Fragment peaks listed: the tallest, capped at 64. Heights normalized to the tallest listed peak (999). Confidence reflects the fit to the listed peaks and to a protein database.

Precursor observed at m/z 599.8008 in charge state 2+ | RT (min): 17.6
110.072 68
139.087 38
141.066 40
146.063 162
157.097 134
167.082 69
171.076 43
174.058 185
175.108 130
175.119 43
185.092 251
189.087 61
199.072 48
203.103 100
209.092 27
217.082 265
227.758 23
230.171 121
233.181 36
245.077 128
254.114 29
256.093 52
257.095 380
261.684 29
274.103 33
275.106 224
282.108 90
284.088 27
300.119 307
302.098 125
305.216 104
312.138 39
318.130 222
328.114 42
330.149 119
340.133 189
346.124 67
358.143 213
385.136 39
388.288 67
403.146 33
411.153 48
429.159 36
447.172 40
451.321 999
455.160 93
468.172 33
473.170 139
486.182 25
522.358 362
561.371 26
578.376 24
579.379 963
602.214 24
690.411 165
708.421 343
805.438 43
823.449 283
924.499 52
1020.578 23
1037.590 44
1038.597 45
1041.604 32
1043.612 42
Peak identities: 451.321 y1 +K[TMTpro], 522.358 y2 +A, 579.379 y3 +G, 708.421 y4 +E, 823.449 y5 +D, 924.499 y6 +T, 174.058 b1 +[Acetyl]-M, 275.106 b2 +T, 561.371 y3-H2O, 690.411 y4-H2O, 805.438 y5-H2O, 257.095 b2-H2O, 358.143 b3-H2O, 473.170 b4-H2O, 602.214 b5-H2O, 146.063 a1, 175.108 int(TT-CO), 185.092 int(TT-H2O), 189.087 int(TD-CO), 199.072 int(TD-H2O), 203.103 int(TT), 217.082 int(TD), 245.077 int(DE), 284.088 int(DEG-H2O), 300.119 int(TTD-H2O), 302.098 int(DEG), 318.130 int(TTD), 328.114 int(TDE-H2O), 346.124 int(TDE), 403.146 int(TDEG), 447.172 int(TTDE), 305.216 tag ion
Best hit: [Acetyl]-MTTDEGAK[TMTpro], near certain
Modified residues: acetylation on the N-terminus and a TMTpro tag on K8; Molecular formula: C43[13C]7H84N10[15N]2O19S; Calculated monoisotopic mass: 1197.5872 Da; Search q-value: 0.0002; Protein match: Peptidyl-prolyl cis-trans isomerase FKBP5 (FKBP5, Q13451); Organism: Homo sapiens; Order not shown by the fragments: none

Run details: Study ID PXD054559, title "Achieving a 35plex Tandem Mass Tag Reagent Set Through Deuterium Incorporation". Sample: Homo sapiens. Experimental condition: material: cells. Peptides were generated by digestion with trypsin. The technique used to fragment the peptides was HCD.